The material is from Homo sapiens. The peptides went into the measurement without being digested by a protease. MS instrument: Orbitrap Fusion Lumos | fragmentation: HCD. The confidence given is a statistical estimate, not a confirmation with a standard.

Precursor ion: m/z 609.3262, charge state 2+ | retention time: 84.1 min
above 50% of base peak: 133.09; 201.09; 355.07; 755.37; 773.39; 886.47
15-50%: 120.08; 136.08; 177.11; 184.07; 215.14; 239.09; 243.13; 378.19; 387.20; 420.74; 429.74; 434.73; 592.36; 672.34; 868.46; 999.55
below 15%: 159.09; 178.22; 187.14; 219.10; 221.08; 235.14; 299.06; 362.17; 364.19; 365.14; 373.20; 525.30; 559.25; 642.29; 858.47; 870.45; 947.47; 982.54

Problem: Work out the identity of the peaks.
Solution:
y2	219.10
b5	525.30
b6	672.34
b7	773.39
b8	886.47
b9	999.55
y2-H2O	201.09
b7-H2O	755.37
b8-H2O	868.46
a8	858.47
int(IM(+15.99)T)	362.17
int(PNSIM(+15.99))	559.25

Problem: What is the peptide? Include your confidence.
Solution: IPNSIM(+15.99)TILEA
Assignment confidence: 0.99

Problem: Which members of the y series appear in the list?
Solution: y2.

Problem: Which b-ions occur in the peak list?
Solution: b5, b6, b7, b8 and b9.

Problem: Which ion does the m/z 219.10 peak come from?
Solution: That peak, m/z 219.10, is y2: the last 2 residues (EA), charge 1+.